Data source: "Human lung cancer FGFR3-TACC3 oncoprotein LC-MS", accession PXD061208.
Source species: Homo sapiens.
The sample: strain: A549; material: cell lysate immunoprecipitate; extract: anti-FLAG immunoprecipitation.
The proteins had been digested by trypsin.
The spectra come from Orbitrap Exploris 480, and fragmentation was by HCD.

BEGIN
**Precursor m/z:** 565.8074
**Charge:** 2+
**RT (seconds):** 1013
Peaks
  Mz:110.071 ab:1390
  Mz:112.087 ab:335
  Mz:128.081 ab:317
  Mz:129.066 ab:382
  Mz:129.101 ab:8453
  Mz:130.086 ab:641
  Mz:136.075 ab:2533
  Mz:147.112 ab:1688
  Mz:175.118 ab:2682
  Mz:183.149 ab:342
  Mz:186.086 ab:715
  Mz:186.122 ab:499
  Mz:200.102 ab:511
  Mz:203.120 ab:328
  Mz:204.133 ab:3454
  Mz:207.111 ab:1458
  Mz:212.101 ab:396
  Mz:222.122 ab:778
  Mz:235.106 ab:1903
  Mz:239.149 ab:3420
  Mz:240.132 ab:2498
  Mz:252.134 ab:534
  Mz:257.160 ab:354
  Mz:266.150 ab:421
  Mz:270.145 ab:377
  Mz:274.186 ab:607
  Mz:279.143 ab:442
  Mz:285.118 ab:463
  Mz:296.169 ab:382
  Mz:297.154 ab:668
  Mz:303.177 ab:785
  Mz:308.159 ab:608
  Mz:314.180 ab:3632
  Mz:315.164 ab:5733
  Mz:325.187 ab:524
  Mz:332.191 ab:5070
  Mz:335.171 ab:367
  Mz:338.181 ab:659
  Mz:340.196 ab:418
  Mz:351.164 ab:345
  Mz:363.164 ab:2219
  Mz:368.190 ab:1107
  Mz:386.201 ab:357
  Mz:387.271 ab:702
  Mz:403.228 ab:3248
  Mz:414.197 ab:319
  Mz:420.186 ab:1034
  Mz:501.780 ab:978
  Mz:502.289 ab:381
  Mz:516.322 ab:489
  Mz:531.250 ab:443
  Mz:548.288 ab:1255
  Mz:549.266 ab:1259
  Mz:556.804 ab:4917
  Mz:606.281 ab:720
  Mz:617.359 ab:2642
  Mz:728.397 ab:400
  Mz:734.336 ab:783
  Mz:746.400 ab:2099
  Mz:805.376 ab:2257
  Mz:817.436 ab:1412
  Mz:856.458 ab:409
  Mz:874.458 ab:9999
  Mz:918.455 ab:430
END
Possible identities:
1. QKGAETELVR (very high, 99%)
Theoretical neutral mass: 1129.6091 Da; Mass error: -7.9 ppm; Measured neutral mass: 1129.600 Da; Order taken from the database: none
Ion assignments:
874.458  y8
556.804  p-H2O^2
314.180  b3
239.149  b2-H2O
175.118  y1
617.359  y5
240.132  b2-NH3
746.400  y6
817.436  y7
368.190  b4-NH3
501.780  y9^2
387.271  y3
297.154  b3-NH3
308.159  b6^2
274.186  y2
186.122  int(KG)
728.397  y6-H2O
296.169  b3-H2O
129.066  int(GA)
386.201  int(KGAE)
257.160  b2
112.087  Imm-R-NH3